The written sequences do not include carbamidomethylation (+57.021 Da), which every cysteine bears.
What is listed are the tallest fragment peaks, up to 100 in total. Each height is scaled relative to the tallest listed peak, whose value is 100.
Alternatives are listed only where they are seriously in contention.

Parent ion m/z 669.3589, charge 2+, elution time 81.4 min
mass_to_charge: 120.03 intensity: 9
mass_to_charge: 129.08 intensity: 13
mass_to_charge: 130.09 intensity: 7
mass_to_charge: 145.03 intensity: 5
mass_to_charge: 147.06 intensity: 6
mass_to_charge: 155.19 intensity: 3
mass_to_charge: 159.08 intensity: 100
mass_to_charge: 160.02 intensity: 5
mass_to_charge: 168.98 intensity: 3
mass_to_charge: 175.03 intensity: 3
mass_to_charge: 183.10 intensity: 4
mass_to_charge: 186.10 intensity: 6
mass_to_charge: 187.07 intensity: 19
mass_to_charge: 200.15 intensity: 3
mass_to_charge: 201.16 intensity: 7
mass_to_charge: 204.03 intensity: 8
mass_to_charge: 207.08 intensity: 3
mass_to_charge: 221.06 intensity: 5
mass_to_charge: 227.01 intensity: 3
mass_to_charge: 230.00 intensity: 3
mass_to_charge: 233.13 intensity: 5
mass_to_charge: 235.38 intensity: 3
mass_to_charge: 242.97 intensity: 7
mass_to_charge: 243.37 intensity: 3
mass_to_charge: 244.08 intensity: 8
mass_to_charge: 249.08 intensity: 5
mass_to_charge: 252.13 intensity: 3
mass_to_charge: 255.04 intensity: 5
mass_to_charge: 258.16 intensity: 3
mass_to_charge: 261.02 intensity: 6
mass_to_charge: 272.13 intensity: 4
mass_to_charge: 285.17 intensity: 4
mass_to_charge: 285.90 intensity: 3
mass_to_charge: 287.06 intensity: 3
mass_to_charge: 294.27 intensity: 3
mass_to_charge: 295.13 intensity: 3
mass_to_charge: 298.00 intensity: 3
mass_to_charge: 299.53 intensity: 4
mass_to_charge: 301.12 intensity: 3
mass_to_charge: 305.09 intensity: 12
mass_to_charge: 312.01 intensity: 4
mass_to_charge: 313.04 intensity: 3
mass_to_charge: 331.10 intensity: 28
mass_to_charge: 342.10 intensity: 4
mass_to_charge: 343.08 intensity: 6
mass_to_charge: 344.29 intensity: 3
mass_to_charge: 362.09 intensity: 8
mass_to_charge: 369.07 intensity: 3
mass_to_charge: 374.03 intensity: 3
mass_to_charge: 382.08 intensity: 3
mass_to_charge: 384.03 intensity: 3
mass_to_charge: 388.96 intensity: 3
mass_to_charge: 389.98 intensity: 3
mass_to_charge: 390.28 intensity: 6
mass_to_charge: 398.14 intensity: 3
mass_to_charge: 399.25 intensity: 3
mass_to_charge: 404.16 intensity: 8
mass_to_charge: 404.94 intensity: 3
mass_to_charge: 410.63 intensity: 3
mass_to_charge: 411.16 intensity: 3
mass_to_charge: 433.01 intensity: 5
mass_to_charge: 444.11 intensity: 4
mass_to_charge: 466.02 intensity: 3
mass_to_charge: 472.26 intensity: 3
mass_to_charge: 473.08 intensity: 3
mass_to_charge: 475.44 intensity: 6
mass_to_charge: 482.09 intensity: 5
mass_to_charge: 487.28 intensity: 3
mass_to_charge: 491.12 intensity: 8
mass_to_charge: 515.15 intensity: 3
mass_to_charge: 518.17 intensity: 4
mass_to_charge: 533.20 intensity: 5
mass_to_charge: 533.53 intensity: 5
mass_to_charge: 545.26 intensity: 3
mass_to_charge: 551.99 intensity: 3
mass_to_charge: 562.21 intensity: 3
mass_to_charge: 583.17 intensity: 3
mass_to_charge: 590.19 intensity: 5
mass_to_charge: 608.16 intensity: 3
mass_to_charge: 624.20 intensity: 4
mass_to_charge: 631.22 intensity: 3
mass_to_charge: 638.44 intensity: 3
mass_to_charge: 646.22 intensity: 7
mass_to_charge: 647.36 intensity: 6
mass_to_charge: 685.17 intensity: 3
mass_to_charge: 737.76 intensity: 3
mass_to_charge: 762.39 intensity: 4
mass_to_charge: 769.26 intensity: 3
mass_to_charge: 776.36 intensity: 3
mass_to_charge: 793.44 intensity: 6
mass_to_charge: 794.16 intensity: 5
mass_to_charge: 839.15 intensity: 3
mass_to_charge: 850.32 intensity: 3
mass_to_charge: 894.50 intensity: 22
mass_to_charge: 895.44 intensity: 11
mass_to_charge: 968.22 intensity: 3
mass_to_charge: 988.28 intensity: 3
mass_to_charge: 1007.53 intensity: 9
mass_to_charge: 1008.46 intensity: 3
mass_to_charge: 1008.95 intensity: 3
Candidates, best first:
1) SGWLTFLEVTGK: confident
Share of listed intensity explained: 47%
Bond coverage: 9 of 11
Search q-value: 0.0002
Residues the ladder does not order: S1-G2, F6-L7
Peak labels: 147.06 y1+, 204.03 y2+, 305.09 y3+, 404.16 y4+, 533.20 y5+, 793.44 y7+, 894.50 y8+, 1007.53 y9+, 145.03 b2+, 331.10 b3+, 444.11 b4+, 545.26 b5+, 129.08 y1-H2O+, 186.10 y2-H2O+, 187.07 y2-NH3+, 776.36 y7-NH3+, 120.03 imm(F), 159.08 imm(W), 895.44 y8+ isotope, 1008.46 y9+ isotope

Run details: The peptides result from digestion with trypsin. Fragmentation = HCD. Low-resolution MS/MS; allow 0.5 m/z on fragment masses.